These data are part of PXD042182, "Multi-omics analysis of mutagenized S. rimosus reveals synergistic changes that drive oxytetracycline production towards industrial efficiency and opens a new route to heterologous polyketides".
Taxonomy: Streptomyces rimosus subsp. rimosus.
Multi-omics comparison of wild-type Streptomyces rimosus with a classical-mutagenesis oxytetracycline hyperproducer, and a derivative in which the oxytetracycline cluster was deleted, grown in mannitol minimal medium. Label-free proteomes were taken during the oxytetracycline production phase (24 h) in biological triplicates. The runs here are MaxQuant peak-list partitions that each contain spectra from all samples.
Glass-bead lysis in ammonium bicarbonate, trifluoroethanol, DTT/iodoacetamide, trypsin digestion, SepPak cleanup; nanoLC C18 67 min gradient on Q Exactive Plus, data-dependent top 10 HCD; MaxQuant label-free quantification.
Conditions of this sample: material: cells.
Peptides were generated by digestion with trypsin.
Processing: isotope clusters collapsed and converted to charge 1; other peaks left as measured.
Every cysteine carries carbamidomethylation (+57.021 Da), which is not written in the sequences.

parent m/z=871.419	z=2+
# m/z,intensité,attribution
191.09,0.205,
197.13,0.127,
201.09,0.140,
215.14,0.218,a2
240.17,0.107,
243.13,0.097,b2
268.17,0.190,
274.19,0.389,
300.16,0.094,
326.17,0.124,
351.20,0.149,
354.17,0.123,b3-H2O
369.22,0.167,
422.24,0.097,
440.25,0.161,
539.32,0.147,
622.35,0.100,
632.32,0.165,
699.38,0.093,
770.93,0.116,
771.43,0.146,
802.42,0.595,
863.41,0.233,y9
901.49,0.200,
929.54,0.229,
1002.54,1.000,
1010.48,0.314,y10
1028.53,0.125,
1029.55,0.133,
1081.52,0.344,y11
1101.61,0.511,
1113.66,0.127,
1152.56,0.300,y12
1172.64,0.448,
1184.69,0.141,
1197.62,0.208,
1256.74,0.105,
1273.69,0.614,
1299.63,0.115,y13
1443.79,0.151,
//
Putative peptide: ELEAFAAFGSDLDAASK
Estimated confidence: 0.90
Modifications: none; Elemental formula: C77H116N18O28; Calculated mass: 1740.8206 Da; Explained intensity: 19%; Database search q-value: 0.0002; Organism: Streptomyces rimosus; Order not fixed by the main ion series: E1-L2, E3-A4, G9-K17